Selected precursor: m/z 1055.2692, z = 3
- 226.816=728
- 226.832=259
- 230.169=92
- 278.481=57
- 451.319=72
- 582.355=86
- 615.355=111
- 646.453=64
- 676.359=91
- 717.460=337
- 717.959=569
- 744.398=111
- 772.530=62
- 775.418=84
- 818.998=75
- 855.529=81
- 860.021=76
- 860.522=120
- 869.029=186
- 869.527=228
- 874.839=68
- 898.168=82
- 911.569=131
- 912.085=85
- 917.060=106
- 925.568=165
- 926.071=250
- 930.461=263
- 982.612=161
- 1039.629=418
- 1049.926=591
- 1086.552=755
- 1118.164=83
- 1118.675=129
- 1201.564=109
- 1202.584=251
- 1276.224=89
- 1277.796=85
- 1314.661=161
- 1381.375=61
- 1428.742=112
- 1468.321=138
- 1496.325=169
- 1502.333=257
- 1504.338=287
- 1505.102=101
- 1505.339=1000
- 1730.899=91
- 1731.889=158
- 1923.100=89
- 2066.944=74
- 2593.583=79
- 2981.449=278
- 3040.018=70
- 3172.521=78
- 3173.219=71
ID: (tmtpro)-RVVINK(tmtpro)DTTTIIDGVGEEAAIQGR
Confidence: 0.90
Modified residues: a TMTpro tag on the N-terminus and a TMTpro tag on K6 | Formula: C124[13C]14H237N35[15N]4O44 | Explained intensity: 39% | Cleavages seen: 8 of 23 | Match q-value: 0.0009
Marked peaks: 1086.552 y11+, 717.959 b7++ 13C, 1039.629 b13++, 717.460 b7++, 930.461 y9+, 926.071 b11++ 13C, 869.527 b10++ 13C, 869.029 b10++, 925.568 b11++, 1314.661 y13+, 1731.889 y17+ 13C, 860.522 b10-NH3++, 744.398 y7+, 615.355 y6+, 917.060 b11-NH3++, 1730.899 y17+, 860.021 b10-H2O++, 772.530 b4+

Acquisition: Protein cleavage by trypsin. These spectra were measured on Orbitrap Fusion Lumos.